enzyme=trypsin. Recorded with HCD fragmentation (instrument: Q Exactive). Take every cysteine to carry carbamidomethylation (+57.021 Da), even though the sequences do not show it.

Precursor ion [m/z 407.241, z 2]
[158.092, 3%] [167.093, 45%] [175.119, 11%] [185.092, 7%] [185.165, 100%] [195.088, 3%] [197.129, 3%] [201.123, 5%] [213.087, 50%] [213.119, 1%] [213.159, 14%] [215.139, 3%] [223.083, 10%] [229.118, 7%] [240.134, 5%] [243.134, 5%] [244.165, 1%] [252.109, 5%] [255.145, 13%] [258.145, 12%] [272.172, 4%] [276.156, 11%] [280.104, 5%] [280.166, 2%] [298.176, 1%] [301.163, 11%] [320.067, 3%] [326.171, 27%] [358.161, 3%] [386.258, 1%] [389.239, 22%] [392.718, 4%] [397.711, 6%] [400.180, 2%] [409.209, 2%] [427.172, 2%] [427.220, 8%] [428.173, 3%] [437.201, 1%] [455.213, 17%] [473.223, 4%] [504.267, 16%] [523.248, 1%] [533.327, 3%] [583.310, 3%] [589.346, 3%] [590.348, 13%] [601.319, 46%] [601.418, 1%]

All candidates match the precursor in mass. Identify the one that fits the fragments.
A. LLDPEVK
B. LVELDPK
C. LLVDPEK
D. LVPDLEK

The answer is D.

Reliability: 90%
Fragment annotation: 185.09 [int PD-CO]; 185.17 [a2]; 197.13 [int VP]; 201.12 [int DL-CO]; 213.09 [int PD]; 213.16 [b2]; 215.14 [int LE-CO]; 229.12 [int DL]; 243.13 [int LE]; 258.15 [y2-H2O]; 276.16 [y2]; 301.16 [y5²⁺]; 326.17 [int PDL]; 358.16 [int DLE]; 389.24 [y3]; 455.21 [int PDLE]; 504.27 [y4]; 583.31 [y5-H2O]; 601.32 [y5]